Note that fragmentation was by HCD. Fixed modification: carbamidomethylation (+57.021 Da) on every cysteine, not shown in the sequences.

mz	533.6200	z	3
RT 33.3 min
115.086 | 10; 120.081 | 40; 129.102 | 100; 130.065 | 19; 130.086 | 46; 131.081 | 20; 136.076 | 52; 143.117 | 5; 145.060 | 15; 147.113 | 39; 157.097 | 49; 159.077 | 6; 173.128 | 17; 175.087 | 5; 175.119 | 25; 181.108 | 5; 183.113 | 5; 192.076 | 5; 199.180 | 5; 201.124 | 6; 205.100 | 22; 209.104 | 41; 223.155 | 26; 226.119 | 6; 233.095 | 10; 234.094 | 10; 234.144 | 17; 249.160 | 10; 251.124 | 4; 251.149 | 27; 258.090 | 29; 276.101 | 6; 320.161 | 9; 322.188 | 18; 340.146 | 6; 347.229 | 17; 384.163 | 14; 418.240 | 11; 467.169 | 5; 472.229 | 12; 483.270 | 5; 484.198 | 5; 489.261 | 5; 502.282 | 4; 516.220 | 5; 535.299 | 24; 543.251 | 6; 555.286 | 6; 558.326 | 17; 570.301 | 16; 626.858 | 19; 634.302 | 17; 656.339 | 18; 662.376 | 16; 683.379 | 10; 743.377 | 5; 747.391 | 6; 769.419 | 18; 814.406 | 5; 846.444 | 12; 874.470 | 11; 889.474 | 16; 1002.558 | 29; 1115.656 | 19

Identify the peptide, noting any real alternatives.
(+43.01)-TMAHLLAAREDLSK (confidence 90%)

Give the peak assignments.
  129.102 y(1)-H2O
  130.086 y(1)-NH3
  145.060 b(1)
  147.113 y(1)
  234.144 y(2)
  258.090 b(2)-H2O
  276.101 b(2)
  322.188 int(AHL)
  340.146 int(MAH)
  347.229 y(3)
  418.240 y(11)+++
  484.198 b(4)
  558.326 y(10)++
  626.858 y(11)++
  662.376 y(12)++
  747.391 y(6)
  889.474 y(8)
  1002.558 y(9)
  1115.656 y(10)